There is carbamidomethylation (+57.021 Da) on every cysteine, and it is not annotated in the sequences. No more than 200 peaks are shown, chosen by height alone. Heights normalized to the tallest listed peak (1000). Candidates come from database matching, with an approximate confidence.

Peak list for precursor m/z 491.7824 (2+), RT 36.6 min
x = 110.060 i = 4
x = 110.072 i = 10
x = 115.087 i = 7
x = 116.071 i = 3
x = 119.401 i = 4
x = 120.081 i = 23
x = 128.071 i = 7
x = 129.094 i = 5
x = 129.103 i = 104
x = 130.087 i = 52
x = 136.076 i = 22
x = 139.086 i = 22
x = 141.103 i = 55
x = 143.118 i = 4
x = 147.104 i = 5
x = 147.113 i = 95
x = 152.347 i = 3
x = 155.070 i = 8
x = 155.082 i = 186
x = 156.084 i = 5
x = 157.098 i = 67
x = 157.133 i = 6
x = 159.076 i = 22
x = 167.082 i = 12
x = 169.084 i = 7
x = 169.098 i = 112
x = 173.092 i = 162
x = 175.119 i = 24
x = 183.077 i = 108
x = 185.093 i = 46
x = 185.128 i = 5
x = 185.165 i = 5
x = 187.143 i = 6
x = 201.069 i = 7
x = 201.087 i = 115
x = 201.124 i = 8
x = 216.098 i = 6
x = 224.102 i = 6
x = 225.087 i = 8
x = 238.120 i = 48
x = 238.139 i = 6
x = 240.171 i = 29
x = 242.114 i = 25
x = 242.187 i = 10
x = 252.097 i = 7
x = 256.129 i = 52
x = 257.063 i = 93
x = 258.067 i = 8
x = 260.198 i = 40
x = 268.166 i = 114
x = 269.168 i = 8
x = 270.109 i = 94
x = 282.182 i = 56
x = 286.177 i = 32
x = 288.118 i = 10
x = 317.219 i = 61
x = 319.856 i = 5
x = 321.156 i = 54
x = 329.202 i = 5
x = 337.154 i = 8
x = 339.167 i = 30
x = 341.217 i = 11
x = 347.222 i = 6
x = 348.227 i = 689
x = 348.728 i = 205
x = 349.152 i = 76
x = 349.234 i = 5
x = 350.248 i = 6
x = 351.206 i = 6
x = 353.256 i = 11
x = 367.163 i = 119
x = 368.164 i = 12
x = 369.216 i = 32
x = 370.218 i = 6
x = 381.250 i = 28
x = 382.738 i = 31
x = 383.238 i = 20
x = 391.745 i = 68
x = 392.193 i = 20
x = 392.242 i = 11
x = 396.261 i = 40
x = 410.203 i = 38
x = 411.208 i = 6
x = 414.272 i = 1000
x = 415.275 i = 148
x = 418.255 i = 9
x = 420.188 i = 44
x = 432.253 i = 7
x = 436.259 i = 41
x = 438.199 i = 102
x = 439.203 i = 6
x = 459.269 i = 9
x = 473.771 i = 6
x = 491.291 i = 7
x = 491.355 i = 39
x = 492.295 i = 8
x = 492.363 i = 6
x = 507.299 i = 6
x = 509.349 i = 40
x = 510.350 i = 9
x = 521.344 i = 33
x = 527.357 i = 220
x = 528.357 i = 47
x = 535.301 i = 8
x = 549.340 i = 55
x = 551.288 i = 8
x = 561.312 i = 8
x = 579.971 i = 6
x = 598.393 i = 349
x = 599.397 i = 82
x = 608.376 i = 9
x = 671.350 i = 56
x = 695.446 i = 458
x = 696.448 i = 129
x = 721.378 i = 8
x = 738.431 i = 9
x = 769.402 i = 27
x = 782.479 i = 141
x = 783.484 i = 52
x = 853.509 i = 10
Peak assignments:
mz,ion
129.103,y1-H2O+
130.087,y1-NH3+
141.103,internal PA-CO
147.113,y1+
155.082,internal PG
156.084,internal PG M+1
157.098,internal SP-CO
157.133,internal AL-CO
159.076,internal AS
167.082,internal SP-H2O
169.098,internal PA
173.092,a2+
183.077,b2-H2O+
185.093,internal SP
185.128,internal AL
201.087,b2+
238.120,internal ASP-H2O
242.187,y2-H2O+
256.129,internal ASP
260.198,y2+
268.166,internal LPG
269.168,internal LPG M+1
270.109,b3-H2O+
282.182,internal PAL
288.118,b3+
317.219,y3+
348.227,y7++
348.728,y7++ M+1
349.234,y7++ M+2
367.163,b4-H2O+
368.164,b4-H2O+ M+1
369.216,internal SPAL
370.218,internal SPAL M+1
381.250,internal LPGL
382.738,y8-H2O++
383.238,y8-H2O++ M+1
391.745,y8++
396.261,y4-H2O+
414.272,y4+
415.275,y4+ M+1
418.255,y9-H2O++
436.259,internal PALPG
438.199,b5-H2O+
439.203,b5-H2O+ M+1
527.357,y5+
528.357,y5+ M+1
549.340,internal PALPGL
551.288,b6-H2O+
598.393,y6+
599.397,y6+ M+1
695.446,y7+
696.448,y7+ M+1
782.479,y8+
783.484,y8+ M+1
853.509,y9+
Possible sequences:
1. EASPALPGLK (very high, 99%)
Modifications: none; Calculated monoisotopic mass: 981.5495 Da; Precursor neutral mass: 981.550 Da

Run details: The origin of the sample is Homo sapiens. Fragmented by HCD.